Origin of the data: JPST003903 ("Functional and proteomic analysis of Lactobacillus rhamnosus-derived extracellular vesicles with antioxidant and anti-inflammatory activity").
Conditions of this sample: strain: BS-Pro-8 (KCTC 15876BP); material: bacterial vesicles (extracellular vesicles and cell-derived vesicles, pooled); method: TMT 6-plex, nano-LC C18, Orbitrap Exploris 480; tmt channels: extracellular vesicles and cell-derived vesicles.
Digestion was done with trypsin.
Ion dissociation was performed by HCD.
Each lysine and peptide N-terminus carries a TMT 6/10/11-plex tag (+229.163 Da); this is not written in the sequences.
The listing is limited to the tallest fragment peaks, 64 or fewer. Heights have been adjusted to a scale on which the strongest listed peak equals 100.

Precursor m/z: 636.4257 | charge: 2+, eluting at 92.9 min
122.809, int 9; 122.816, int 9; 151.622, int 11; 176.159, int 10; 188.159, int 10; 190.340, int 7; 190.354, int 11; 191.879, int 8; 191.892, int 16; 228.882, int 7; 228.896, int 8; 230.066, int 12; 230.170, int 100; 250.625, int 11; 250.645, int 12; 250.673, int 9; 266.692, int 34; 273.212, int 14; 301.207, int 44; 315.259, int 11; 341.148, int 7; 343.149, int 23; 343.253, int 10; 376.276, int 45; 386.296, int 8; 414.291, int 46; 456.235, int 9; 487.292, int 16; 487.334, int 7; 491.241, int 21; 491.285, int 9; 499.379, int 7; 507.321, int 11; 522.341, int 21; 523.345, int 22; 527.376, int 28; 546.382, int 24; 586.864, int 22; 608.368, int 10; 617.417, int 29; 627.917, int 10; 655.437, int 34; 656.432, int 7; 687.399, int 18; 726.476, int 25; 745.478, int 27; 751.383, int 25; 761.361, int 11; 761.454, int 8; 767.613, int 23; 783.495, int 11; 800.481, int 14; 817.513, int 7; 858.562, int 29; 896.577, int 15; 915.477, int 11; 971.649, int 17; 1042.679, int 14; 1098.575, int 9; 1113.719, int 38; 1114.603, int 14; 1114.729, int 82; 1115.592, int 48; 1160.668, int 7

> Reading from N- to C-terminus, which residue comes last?
It is lysine (K).

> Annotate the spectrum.
y1 (376.276), y3 (546.382), y4 (617.417), y5 (745.478), y6 (858.562), y7 (971.649), b1 (301.207), b2 (414.291), b3 (527.376), b4 (655.437), b5 (726.476), b6 (783.495), b7 (896.577), a1 (273.212), a2 (386.296), a3 (499.379), precursor-NH3 2+ (627.917), tag ion (230.170)

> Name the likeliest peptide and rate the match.
1. ALIQAGIK (firm, 99%)

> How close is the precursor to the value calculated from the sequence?
The calculated m/z is 636.4262, so the error is -0.8 ppm.

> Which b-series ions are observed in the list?
b1, b2, b3, b4, b5, b6 and b7.

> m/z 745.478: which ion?
Assignment for m/z 745.478: y5, i.e. the last 5 residues (QAGIK), charge 1+.